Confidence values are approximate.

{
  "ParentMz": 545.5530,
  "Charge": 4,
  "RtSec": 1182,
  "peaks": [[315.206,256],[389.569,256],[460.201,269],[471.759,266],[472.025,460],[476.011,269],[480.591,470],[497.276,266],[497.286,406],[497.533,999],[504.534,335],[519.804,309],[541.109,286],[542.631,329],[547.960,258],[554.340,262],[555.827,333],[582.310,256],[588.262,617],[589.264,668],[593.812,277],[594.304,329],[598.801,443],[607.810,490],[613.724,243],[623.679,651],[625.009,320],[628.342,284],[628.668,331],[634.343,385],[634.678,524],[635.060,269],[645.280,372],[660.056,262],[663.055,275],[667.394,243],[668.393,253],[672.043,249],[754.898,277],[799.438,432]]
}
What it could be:
1. GAGRMDGKPRTSPKSVKFLF	fairly confident, 90%
Theoretical neutral mass: 2178.1732 Da | Precursor error: +4.5 ppm | Matched intensity: 36% | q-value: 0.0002 | Source protein: Mitochondrial 2-oxoglutarate/malate carrier protein (Slc25a11, Q9CR62) | Protein positions: 8-27 | Taxon: Mus musculus | Observed mass: 2178.183 Da | Stretches of unproven order: G1-D6, K8-S12, P13-K14, S15-V16, K17-F18
Fragment assignments: 554.340 y(4)+; 588.262 b(6)+; 645.280 b(7)+; 607.810 b(12)++; 480.591 b(14)+++; 542.631 b(16)+++; 634.343 b(18)+++; 672.043 b(19)+++; 598.801 b(12)-H2O++; 754.898 b(15)-H2O++; 315.206 internal KSV; 460.201 internal GRMD; 667.394 internal PRTSPK; 634.678 b(18)+++ M+1

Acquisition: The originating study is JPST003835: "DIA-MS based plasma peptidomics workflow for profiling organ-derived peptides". The sample derives from Mus musculus. Sample details: material: cerebellum; extract: endogenous peptide extract. The peptides were measured without protease digestion. The measurements were made on timsTOF HT.